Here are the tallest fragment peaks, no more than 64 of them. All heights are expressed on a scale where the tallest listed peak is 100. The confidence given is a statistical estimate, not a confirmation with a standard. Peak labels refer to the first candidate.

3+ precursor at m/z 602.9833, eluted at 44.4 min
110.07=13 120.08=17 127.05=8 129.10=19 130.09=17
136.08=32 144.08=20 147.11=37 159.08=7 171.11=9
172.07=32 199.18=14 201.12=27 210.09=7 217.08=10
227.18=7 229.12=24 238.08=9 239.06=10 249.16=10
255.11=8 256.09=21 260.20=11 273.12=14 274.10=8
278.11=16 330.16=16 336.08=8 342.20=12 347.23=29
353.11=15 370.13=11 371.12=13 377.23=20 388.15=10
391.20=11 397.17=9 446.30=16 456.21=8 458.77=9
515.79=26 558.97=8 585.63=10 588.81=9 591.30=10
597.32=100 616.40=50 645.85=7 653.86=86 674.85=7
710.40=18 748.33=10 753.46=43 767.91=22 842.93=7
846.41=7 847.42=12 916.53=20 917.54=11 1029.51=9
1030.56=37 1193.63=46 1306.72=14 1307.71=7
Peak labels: 147.11 y1 +K; 260.20 y2 +L; 347.23 y3 +S; 446.30 y4 +V; 616.40 y6 +GI; 753.46 y7 +H; 377.23 y7++; 916.53 y8 +Y; 458.77 y8++; 1030.56 y9 +N; 515.79 y9++; 1193.63 y10 +Y; 597.32 y10++; 1306.72 y11 +I; 653.86 y11++; 710.40 y12++ +I; 767.91 y13++ +D; 172.07 b2 +NG; 273.12 b3 +T; 388.15 b4 +D; 129.10 y1-H2O; 130.09 y1-NH3; 588.81 y10-NH3++; 255.11 b3-H2O; 256.09 b3-NH3; 370.13 b4-H2O; 371.12 b4-NH3; 144.08 a2; 159.08 GT internal; 171.11 GI internal; 199.18 II-CO internal; 201.12 SL internal; 217.08 TD internal; 227.18 II internal; 229.12 DI internal; 274.10 GTD internal; 278.11 YN internal; 330.16 TDI internal; 342.20 DII internal; 391.20 IYN internal; 110.07 immonium H; 136.08 immonium Y
Call: NGTDIIYNYHGIVSLK
Conf.: confident, 99%
Next best: -
Mods: none; Chemical formula: C82H127N21O25; Precursor error: -1.7 ppm; Intensity explained: 82%; Bonds covered: 13 of 15

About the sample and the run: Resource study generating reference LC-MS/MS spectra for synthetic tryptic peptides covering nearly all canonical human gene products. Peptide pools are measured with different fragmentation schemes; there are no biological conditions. Experimental condition: run type: standard. Fragmentation by HCD. Origin: chemical peptide synthesis.